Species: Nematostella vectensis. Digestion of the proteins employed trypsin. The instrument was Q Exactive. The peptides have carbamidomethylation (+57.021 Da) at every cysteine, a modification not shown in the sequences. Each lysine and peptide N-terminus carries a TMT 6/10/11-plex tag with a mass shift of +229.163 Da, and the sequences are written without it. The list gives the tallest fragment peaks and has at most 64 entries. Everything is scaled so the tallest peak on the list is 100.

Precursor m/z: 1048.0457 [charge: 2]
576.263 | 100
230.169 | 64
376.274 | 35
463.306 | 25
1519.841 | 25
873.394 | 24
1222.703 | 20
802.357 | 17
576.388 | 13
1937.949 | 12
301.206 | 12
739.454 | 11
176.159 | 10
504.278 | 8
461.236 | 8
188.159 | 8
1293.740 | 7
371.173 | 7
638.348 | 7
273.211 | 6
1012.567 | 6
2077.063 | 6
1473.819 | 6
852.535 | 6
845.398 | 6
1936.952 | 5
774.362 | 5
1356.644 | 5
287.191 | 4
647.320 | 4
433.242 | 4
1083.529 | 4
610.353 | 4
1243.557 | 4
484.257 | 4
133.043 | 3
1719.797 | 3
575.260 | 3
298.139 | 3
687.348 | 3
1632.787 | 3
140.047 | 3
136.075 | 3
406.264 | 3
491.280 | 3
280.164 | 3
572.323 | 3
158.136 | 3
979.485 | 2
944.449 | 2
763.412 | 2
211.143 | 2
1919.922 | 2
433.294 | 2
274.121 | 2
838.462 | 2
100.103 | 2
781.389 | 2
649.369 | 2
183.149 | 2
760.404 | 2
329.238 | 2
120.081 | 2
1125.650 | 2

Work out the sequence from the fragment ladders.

The neutral mass is 2094.077 Da for the 2+ precursor at m/z 1048.0457.

y ladder as read from the C-terminus, with water plus a proton (19.018) as the base:
y1 376.274: +357.256 = K(+229.16)
y2 463.306: +87.032 = S
y3 576.388: +113.082 = L/I
y4 739.454: +163.066 = Y
y5 852.535: +113.081 = L/I
y6 1012.567: +160.032 = C(+57.02)
y7 1125.650: +113.083 = L/I
y8 1222.703: +97.053 = P
y9 1293.740: +71.037 = A
y11 1519.841: +226.101 = a gap that could be E + P
From the last y ion up to MH+: 575.24 = a gap that this step does not resolve

b series, reading in from the N-terminus, initial value a proton (1.007):
b1 301.206: +300.199 = A with the terminal +229.16
b2 461.236: +160.030 = C(+57.02)
b3 576.263: +115.027 = D
b5 802.357: +226.094 = a gap that could be E + P
b6 873.394: +71.037 = A
b8 1083.529: +210.135 = a gap that could be L/I + P
b9 1243.557: +160.028 = C(+57.02)
b10 1356.644: +113.087 = L/I
b12 1632.787: +276.143 = a gap that could be L/I + Y
Last b -> MH+ - H2O (whole peptide): 444.29 = a gap that could be K(+229.16) + S

These singly charged ions give only part of the sequence: ACD(226.094 Da)APLCLYLSK. Each L may be isoleucine.

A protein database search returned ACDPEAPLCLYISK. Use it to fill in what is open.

226.094 = PE (calculated 226.095)
Total: 2094.090 Da calculated, 2094.077 Da from the precursor.

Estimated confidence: 0.90
Explained peaks: 576.263 (b3), 230.169 (intact tag), 376.274 (y1), 463.306 (y2), 1519.841 (y11), 873.394 (b6), 1222.703 (y8), 802.357 (b5), 576.388 (y3), 301.206 (b1), 739.454 (y4), 461.236 (b2), 1293.740 (y9), 371.173 (internal PLC), 273.211 (a1), 1012.567 (y6), 852.535 (y5), 845.398 (a6), 774.362 (a5), 1356.644 (b10), 647.320 (internal PLCLY), 433.242 (a2), 1083.529 (b8), 1243.557 (b9), 484.257 (internal PLCL), 133.043 (immonium C(cam)), 298.139 (internal PEA), 1632.787 (b12), 136.075 (immonium Y), 211.143 (internal PL), 274.121 (internal LC), 183.149 (internal PL-28), 760.404 (internal PLCLYI), 1125.650 (y7)